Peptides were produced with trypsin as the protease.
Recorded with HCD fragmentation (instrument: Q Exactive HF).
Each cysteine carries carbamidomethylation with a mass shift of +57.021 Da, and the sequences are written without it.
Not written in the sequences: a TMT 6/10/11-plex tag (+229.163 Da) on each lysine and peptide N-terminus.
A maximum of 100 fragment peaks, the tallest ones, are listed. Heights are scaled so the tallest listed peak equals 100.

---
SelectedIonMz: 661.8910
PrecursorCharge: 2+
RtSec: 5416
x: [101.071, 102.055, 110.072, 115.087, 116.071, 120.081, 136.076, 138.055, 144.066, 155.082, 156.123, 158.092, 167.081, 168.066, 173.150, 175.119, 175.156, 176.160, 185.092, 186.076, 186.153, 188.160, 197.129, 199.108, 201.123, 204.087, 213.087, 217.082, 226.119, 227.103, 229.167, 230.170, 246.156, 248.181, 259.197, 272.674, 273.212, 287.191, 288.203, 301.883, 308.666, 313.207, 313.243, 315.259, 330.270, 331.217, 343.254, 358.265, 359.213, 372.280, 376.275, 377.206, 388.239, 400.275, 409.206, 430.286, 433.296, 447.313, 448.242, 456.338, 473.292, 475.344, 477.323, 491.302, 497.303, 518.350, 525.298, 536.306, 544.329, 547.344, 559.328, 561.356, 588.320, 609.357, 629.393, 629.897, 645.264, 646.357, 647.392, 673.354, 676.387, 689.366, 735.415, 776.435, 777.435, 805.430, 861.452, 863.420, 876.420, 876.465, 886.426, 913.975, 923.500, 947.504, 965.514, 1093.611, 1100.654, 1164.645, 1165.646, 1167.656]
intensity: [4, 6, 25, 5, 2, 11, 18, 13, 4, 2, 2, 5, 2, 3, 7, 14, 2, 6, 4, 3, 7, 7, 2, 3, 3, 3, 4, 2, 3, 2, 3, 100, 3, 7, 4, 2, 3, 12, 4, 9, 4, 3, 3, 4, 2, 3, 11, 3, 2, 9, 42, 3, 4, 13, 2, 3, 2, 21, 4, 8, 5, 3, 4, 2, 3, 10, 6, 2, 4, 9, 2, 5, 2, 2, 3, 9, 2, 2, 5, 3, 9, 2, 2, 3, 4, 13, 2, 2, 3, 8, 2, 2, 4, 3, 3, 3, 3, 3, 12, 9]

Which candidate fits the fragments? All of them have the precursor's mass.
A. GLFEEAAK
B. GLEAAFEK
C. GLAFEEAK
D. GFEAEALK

A: GLFEEAAK. Count the b and y ions that match: 13 for A, 5 for B, 7 for C and 3 for D.

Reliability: 99%
Annotation: intact tag = 230.170; y1 = 376.275; y2 = 447.313; b5 = 805.430; b2 = 400.275; b1 = 287.191; imm. F = 120.081; y3 = 518.350; b4 = 676.387; b3 = 547.344; a2 = 372.280; b6 = 876.465; imm. E = 102.055; y4 = 647.392; a5 = 777.435; y6 = 923.500; a1 = 259.197; y2-NH3 = 430.286; y5 = 776.435; b7 = 947.504; y1-H2O = 358.265